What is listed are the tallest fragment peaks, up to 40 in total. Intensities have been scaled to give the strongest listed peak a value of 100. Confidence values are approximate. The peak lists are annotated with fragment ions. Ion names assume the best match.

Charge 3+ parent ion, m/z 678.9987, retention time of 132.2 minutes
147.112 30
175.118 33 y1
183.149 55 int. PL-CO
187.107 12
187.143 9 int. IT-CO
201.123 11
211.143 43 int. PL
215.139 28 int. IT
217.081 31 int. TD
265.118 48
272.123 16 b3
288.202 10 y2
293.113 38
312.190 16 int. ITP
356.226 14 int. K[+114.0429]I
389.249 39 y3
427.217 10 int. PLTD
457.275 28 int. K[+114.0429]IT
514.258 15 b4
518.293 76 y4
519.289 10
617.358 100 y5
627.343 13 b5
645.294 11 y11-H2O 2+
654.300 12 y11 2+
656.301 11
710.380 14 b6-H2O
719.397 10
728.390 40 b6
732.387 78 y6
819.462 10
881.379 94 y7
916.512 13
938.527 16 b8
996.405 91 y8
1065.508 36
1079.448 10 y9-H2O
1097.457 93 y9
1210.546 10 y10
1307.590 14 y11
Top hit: DGVK[+114.0429]ITPLTDC[+45.9877]DVETIR, probability 90%
Formula: C84H143N23O31S2
Share of listed intensity explained: 82%
Bond coverage: 14 of 16
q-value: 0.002
Observed mass: 2033.974 Da
Residues whose order the peaks leave open: D1-V3

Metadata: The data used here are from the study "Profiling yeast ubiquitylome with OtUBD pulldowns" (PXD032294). Derived from Saccharomyces cerevisiae. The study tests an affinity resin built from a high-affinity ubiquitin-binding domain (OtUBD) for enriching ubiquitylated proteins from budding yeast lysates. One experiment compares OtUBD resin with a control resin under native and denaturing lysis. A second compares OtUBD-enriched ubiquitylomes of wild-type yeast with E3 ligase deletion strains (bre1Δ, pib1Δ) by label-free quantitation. Proteolysis was carried out with trypsin. MS/MS acquired on Q Exactive.